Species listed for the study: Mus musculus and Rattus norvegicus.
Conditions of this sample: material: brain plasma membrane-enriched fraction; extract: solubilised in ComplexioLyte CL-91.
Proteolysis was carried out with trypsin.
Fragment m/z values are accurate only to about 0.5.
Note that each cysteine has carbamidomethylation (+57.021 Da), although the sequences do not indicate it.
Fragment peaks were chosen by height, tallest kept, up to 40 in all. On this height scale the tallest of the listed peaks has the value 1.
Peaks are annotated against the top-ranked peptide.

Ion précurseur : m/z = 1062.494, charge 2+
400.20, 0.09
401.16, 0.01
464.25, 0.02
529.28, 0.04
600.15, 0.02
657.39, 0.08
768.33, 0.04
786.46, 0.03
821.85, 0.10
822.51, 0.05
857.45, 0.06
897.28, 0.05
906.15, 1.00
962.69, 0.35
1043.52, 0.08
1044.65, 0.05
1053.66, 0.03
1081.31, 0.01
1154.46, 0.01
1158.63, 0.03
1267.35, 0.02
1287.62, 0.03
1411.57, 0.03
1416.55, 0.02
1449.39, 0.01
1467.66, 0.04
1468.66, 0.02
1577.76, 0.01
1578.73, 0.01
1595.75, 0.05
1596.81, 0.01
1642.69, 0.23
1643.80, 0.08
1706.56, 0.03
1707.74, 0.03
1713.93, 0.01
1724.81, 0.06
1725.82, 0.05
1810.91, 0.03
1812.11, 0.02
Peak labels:
400.20 → y3+
401.16 → y3+ isotope
464.25 → b5-H2O+
529.28 → y4+
657.39 → y6+
768.33 → y7-H2O+
786.46 → y7+
821.85 → y15++
857.45 → y8+
906.15 → y17++
962.69 → y18++
1043.52 → y10+
1044.65 → y10+ isotope
1158.63 → y11+
1287.62 → y12+
1416.55 → y13+
1467.66 → b14+
1468.66 → b14+ isotope
1577.76 → b16-H2O+
1595.75 → b16+
1596.81 → b16+ isotope
1642.69 → y15+
1643.80 → y15+ isotope
1724.81 → b17+
1725.82 → b17+ isotope
1810.91 → y17+
1812.11 → y17+ isotope
Rank 1: VTLPAPEEEDGEAEGAEPQR (confident, 99%)
Calculated monoisotopic mass: 2122.9655 Da
Backbone bonds with an ion: 12 of 19
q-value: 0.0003
Protein: Short transient receptor potential channel 3 (Trpc3, Q9JMI9)
Residues: 14-33
Taxon: Rattus norvegicus
Observed mass: 2122.973 Da
Order not fixed by the main ion series: V1-T2, P4-A5, P6-E7, G11-E12, G15-A16, P18-R20